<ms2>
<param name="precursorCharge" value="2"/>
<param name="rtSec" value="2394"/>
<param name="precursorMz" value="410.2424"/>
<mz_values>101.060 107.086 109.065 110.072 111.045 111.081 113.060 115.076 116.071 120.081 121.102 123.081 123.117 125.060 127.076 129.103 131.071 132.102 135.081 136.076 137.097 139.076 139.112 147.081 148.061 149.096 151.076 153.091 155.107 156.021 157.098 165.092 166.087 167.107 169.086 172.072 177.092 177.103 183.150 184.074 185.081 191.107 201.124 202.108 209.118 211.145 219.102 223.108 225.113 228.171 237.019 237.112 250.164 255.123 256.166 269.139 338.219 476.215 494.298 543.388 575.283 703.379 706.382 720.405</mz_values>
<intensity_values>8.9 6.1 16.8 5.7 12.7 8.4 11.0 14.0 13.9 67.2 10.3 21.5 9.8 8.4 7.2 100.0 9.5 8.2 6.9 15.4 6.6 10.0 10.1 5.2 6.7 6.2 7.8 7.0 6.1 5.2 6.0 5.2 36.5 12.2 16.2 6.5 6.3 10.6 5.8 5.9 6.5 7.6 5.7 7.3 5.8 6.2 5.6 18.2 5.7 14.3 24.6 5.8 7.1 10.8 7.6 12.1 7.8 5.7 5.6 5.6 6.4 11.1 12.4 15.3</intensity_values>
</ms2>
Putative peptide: VKVGVNGF
Confidence: probable, 95%
Other candidates: nothing close
Modifications: none
Monoisotopic mass: 818.4650 Da
Precursor error: +6.3 ppm
Explained intensity: 25%
Bond coverage: 4 of 7
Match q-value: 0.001
Neutral mass: 818.470 Da
Order not fixed by the main ion series: V3-N6
Peak assignments: y1 = 166.09, y2 = 223.11, y7 = 720.41, b2 = 228.17, y5-17 = 476.22, y6-17 = 575.28, y7-17 = 703.38, b2-17 = 211.15, int. VGV = 256.17, F immonium = 120.08

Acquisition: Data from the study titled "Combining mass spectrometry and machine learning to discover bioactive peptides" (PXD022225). Taxon: Mus musculus. Conditions of this sample: material: brain; strain: C57BL/KS; genotype: Lepr db/+; health: lean control; time: age 15 weeks. The samples were not digested with a protease. Tandem mass spectra were obtained by HCD.